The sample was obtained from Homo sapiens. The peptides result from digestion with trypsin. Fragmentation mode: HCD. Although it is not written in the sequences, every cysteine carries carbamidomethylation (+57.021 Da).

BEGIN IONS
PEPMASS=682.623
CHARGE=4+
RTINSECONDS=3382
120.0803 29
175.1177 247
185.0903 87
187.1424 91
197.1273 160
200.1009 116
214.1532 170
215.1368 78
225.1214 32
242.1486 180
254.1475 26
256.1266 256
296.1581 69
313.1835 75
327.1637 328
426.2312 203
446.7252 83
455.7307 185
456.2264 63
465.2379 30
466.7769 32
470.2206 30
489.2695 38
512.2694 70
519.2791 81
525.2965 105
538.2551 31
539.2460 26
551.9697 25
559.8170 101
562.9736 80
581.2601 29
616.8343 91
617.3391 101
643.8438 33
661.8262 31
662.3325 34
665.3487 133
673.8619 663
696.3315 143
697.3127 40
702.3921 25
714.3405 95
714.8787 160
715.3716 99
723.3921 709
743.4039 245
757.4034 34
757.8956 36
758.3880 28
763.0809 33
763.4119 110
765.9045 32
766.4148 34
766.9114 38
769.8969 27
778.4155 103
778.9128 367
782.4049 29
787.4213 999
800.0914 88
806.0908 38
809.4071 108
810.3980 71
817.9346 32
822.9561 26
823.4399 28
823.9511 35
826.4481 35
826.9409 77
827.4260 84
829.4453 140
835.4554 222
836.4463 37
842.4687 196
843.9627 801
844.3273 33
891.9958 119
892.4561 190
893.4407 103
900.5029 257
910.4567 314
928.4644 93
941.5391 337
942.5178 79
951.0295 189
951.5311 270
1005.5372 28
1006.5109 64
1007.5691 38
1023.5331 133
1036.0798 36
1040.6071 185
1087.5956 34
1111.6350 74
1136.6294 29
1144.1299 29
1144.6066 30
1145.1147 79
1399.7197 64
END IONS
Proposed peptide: QLAQDTGLTILQVNNWFINARRR (prob. 0.99)
Mods: none | Molecular formula: C120H195N39O34 | Intensity explained: 65% | Cleavages seen: 15 of 22 | Observed mass: 2726.463 Da | Residues whose order the peaks leave open: Q1-L2, D5-T6, F17-R22
Ions assigned:
  120.0803 imm(F)
  175.1177 y1
  187.1424 LT-CO internal
  197.1273 LT-H2O internal
  200.1009 AQ internal
  214.1532 a2
  215.1368 LT internal
  225.1214 b2-NH3
  242.1486 b2
  296.1581 b3-NH3
  313.1835 b3
  466.7769 y7++
  538.2551 b5-H2O
  539.2460 b5-NH3
  559.8170 y8++
  562.9736 y13+++
  616.8343 y9++
  617.3391 y9++ 13C
  665.3487 y10-NH3++
  673.8619 y10++
  696.3315 b7-H2O
  697.3127 b7-NH3
  714.3405 b7
  714.8787 y11-NH3++
  723.3921 y11++
  763.0809 y19+++
  778.9128 y12-NH3++
  787.4213 y12++
  809.4071 b8-H2O
  810.3980 b8-NH3
  827.4260 b8
  829.4453 y21+++
  835.4554 y13-NH3++
  843.9627 y13++
  891.9958 y14-NH3++
  900.5029 y14++
  910.4567 b9-H2O
  928.4644 b9
  942.5178 y15-NH3++
  951.0295 y15++
  951.5311 y15++ 13C
  1007.5691 y16++
  1023.5331 b10-H2O
  1036.0798 y17++
  1136.6294 b11-H2O